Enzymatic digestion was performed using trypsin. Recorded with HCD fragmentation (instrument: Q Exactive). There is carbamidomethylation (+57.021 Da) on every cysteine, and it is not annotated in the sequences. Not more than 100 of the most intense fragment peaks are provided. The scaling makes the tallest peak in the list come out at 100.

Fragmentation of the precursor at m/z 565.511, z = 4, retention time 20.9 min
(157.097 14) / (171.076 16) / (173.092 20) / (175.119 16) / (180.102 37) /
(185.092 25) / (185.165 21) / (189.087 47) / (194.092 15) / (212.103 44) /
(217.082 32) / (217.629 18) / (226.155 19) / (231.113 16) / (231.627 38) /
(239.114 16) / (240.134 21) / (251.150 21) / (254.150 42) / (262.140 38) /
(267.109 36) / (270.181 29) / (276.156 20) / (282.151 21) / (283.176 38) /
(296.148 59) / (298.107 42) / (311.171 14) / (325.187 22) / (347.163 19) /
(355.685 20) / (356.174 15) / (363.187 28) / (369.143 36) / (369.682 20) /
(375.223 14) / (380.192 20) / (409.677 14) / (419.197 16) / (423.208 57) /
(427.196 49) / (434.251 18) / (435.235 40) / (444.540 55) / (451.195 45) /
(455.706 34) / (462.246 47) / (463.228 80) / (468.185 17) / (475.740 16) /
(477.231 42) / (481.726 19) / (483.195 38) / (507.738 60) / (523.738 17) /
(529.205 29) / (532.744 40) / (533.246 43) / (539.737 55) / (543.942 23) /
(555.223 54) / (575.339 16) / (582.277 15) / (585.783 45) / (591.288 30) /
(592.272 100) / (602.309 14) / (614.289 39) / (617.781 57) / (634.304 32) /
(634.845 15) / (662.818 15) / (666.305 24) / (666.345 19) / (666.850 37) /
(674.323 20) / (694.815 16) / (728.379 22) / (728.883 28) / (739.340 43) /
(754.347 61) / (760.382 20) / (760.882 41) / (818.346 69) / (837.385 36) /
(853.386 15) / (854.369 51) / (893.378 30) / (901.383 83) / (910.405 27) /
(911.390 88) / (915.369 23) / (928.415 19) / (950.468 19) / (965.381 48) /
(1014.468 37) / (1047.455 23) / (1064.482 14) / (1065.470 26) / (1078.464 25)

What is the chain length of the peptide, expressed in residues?
Peptide length = 20 residues.

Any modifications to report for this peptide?
Yep: oxidation on M13 and oxidation on M15.

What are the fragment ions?
262.140 y2; 363.187 y3; 477.231 y4; 614.289 y5; 818.346 y7; 409.677 y7^2+; 965.381 y8; 483.195 y8^2+; 1078.464 y9; 539.737 y9^2+; 617.781 y11^2+; 666.305 y12^2+; 444.540 y12^3+; 694.815 y13^2+; 928.415 b8; 591.288 b11^2+; 173.092 y3-H2O^2+; 754.347 y7-CH4SO; 901.383 y8-CH4SO; 451.195 y8-CH4SO^2+; 1014.468 y9-CH4SO; 507.738 y9-CH4SO^2+; 585.783 y11-CH4SO^2+; 634.304 y12-CH4SO^2+; 662.818 y13-CH4SO^2+; 212.103 b2-H2O; 325.187 b3-H2O; 462.246 b4-H2O; 463.228 b4-NH3; 231.627 b4-H2O^2+; 592.272 b5-NH3; 296.148 b5-H2O^2+; 739.340 b6-NH3; 369.682 b6-H2O^2+; 853.386 b7-H2O; 854.369 b7-NH3; 427.196 b7-H2O^2+; 910.405 b8-H2O; 911.390 b8-NH3; 455.706 b8-H2O^2+; 1064.482 b10-H2O; 1065.470 b10-NH3; 532.744 b10-H2O^2+; 582.277 b11-H2O^2+; 157.097 int(GV); 189.087 int(TD-CO); 217.082 int(TD); 239.114 int(HE-CO); 251.150 int(IH); 254.150 int(PGV); 267.109 int(HE); 270.181 int(GVI); 311.171 int(GPGV); 380.192 int(IHE); 468.185 int(HNTD); 529.205 int(HEFD); 533.246 b10-H2O^2+ isotope

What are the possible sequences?
QTIHEFDGPGVIM[Oxidation]GM[Oxidation]HNTDK - firm, 99%

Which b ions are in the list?
b8 and b11.

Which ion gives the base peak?
Ion b5-NH3 is the peak at m/z 592.272: the first 5 residues (QTIHE), charge 1+ after loss of ammonia.

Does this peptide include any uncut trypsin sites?
There are none.